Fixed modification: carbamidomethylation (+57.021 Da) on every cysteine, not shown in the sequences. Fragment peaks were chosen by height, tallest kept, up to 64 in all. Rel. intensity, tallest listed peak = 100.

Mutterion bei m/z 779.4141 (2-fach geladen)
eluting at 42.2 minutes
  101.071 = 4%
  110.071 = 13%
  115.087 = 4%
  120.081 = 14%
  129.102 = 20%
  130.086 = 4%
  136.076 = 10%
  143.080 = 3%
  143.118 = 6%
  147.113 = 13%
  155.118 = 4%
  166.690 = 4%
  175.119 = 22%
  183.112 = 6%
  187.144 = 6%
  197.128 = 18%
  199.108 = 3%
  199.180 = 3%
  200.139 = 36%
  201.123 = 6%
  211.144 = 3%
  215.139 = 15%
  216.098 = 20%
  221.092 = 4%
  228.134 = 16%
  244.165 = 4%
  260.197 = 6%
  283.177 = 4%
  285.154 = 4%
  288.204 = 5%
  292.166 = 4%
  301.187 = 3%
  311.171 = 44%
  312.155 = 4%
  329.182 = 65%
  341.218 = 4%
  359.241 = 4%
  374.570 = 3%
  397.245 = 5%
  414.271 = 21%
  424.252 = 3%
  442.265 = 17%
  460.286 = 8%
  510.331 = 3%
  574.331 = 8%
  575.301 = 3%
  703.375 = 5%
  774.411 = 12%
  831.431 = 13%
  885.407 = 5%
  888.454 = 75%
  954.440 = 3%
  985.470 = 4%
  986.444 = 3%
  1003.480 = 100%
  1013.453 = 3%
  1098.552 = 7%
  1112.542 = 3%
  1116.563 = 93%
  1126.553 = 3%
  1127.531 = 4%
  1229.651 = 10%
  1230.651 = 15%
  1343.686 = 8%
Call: LTNILDGGAQ[Deamidated]NTALR
Estimated probability: 95%
Not ruled out: -
Mods: deamidation on Q10; Elemental formula: C65H112N20O24; Precursor mass error: -1.4 ppm; Share of listed intensity explained: 78%; Bond coverage: 13 of 14; Protein: Peroxisomal acyl-coenzyme A oxidase 2 (ACOX2, Q99424); Residues: 36-50; Protein's organism: Homo sapiens; Measured neutral mass: 1556.814 Da; Order not shown by the fragments: L1-T2
Peak annotations: 1003.480 -> y10, 1116.563 -> y11, 888.454 -> y9, 329.182 -> b3, 311.171 -> b3-18, 200.139 -> int(NI-28), 175.119 -> y1, 414.271 -> a4, 216.098 -> int(TN), 197.128 -> b2-18, 442.265 -> b4, 228.134 -> int(NI), 215.139 -> b2, 1230.651 -> y12+i, 831.431 -> y8, 774.411 -> y7, 1229.651 -> y12, 460.286 -> y4, 1343.686 -> y13, 574.331 -> y5, 1098.552 -> b11, 187.144 -> a2, 703.375 -> y6, 288.204 -> y2, 359.241 -> y3, 341.218 -> int(NIL), 312.155 -> b3-17, 985.470 -> y10-18, 301.187 -> a3, 424.252 -> b4-18

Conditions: The origin of the sample is Homo sapiens. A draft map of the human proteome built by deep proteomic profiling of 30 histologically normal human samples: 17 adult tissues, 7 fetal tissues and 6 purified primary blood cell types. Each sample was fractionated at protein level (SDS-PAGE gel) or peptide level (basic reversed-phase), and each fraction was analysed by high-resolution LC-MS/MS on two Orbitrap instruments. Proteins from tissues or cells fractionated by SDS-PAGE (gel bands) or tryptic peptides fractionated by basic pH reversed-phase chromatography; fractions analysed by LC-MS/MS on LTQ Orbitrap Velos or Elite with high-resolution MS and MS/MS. The sample: clinical group: histologically normal; time: adult; material: liver; extract: basic reversed-phase peptide fractionation; method: basic reversed-phase fractionation, LTQ Orbitrap Velos; fraction: 22. Digestion enzyme: trypsin. Ions fragmented via HCD.